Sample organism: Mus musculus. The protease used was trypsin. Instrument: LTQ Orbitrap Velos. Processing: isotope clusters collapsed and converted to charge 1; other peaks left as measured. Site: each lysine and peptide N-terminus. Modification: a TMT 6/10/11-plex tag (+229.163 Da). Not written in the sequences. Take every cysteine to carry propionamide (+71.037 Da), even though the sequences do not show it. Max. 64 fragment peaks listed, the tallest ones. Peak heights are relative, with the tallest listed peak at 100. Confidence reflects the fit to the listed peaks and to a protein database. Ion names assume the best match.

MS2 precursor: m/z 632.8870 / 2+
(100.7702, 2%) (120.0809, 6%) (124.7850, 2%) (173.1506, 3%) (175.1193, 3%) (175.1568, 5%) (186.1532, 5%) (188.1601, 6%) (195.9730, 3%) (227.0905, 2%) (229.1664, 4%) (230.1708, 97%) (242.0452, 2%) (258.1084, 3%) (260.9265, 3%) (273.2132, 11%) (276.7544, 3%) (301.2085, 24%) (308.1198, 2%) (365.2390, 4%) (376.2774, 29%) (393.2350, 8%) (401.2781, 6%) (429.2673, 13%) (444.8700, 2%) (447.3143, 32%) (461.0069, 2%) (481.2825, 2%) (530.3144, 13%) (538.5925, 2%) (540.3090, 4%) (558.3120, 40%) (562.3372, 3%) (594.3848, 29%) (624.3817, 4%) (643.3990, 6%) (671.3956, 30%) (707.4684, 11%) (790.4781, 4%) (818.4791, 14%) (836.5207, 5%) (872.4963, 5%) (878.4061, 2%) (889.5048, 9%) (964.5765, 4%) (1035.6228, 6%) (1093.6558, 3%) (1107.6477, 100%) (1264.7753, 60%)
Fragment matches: 120.0809 = imm F, 230.1708 = whole tag, 258.1084 = int QE, 273.2132 = a(1), 301.2085 = b(1), 376.2774 = y(1), 429.2673 = b(2), 447.3143 = y(2), 530.3144 = a(3), 558.3120 = b(3), 594.3848 = y(3), 624.3817 = parent-NH3²⁺, 643.3990 = a(4), 671.3956 = b(4), 707.4684 = y(4), 889.5048 = b(6), 964.5765 = y(6), 1264.7753 = parent
Candidate: AQEIFAK
How sure: almost certain
Calculated monoisotopic mass: 1263.7593 Da
Mass error: +0.1 ppm
Intensity explained: 66%
Species: Mus musculus
Observed mass: 1263.759 Da